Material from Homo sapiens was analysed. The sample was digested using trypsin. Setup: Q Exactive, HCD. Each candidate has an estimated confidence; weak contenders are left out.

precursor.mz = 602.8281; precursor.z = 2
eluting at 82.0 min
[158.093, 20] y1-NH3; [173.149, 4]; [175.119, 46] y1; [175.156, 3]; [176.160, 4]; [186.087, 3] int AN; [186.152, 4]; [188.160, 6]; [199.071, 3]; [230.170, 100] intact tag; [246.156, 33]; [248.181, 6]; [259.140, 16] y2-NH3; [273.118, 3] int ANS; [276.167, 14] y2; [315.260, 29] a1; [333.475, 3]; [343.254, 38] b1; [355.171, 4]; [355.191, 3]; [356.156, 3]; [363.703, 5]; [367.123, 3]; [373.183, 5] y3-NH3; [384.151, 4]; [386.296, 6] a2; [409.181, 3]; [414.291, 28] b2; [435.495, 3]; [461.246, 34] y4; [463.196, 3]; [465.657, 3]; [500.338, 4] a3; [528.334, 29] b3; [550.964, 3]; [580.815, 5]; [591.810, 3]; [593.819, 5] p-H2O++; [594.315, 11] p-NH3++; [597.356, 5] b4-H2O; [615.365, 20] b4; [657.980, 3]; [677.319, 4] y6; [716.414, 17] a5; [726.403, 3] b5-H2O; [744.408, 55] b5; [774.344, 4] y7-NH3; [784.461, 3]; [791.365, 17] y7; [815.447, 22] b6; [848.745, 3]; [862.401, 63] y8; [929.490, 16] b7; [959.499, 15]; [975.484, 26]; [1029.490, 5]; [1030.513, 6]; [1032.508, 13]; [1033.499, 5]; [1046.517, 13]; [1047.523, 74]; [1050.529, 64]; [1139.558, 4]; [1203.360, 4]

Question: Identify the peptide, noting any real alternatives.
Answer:
1. [TMT6plex]-LANSEANTR (prob. 99%)

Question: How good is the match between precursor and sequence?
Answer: From the calculated m/z, 602.8278, an error of +0.5 ppm follows.

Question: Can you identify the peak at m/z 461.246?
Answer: The peak at m/z 461.246 is assigned to y4, which represents the last 4 residues (ANTR), charge 1+.